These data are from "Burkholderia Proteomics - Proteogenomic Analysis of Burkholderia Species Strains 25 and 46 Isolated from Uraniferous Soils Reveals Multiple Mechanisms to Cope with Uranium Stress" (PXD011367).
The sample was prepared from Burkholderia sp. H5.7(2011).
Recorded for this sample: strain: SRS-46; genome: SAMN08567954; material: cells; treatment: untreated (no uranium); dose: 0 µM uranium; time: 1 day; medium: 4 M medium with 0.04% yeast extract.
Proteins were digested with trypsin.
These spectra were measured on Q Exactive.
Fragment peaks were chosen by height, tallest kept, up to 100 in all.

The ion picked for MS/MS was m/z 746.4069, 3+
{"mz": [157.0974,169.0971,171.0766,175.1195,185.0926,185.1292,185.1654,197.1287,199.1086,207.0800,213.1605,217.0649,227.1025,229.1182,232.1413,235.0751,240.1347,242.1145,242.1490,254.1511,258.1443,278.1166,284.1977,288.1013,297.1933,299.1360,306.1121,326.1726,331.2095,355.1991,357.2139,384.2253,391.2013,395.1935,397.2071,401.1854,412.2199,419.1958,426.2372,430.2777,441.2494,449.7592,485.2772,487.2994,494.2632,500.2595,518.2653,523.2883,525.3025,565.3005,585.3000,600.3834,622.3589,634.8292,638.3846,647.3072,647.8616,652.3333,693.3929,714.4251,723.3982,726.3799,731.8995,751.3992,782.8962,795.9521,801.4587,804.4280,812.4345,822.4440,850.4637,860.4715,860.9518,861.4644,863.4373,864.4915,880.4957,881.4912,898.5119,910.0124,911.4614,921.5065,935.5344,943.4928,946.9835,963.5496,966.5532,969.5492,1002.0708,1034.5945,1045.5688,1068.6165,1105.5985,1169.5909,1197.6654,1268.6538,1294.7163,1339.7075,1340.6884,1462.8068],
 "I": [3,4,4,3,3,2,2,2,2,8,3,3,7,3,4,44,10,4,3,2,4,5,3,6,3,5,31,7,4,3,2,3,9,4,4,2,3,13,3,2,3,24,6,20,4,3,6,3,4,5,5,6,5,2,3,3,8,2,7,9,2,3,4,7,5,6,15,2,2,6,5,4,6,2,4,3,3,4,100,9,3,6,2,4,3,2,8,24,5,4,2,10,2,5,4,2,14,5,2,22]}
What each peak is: y1 (175.1195) | y2 (232.1413) | y3 (331.2095) | y4 (430.2777) | y5 (487.2994) | y6 (600.3834) | y7 (714.4251) | y8 (801.4587) | y9 (898.5119) | y9^2 (449.7592) | y10 (969.5492) | y10^2 (485.2772) | y11 (1068.6165) | y12 (1197.6654) | y13 (1294.7163) | y13^2 (647.8616) | y15 (1462.8068) | y15^2 (731.8995) | y16^2 (795.9521) | y17^2 (860.4715) | y18^2 (910.0124) | y19^2 (966.5532) | y20^2 (1002.0708) | b2 (235.0751) | b3 (306.1121) | b4 (419.1958) | b5 (518.2653) | b6 (647.3072) | b9 (943.4928) | b11 (1169.5909) | b11^2 (585.3000) | b12 (1268.6538) | b12^2 (634.8292) | b13 (1339.7075) | y9-18 (880.4957) | y9-17 (881.4912) | y9-17^2 (441.2494) | y15-17^2 (723.3982) | b2-64 (171.0766) | b2-18 (217.0649) | b3-64 (242.1145) | b3-18 (288.1013) | b4-64 (355.1991) | b4-18 (401.1854) | b5-18 (500.2595) | a2 (207.0800) | a3 (278.1166) | a4 (391.2013) | internal GV (157.0974) | internal PA (169.0971) | internal PS (185.0926) | internal AI (185.1292) | internal IV-28 (185.1654) | internal PE-28 (199.1086) | internal IV (213.1605) | internal PE (227.1025) | internal VE (229.1182) | internal EK-18 (240.1347) | internal EK (258.1443) | internal AIV (284.1977) | internal KPA (297.1933) | internal PSN (299.1360) | internal PEV (326.1726) | internal VEK (357.2139) | internal NLGV (384.2253) | internal PAPE (395.1935) | internal APEV (397.2071) | internal PSNL (412.2199) | internal EKPA (426.2372) | internal PAPEV (494.2632) | internal PAPEVA (565.3005)
Rank 1: M(+15.99)SAIVEKPAPEVAPSNLGVVGR
Reliability: 0.99
Runners-up: n/a
Modifications: oxidation on M1 | Chemical formula: C97H165N27O31S | Monoisotopic mass: 2236.1886 Da | Precursor mass error: +4.6 ppm | Order taken from the database: M1-S2, P8-A9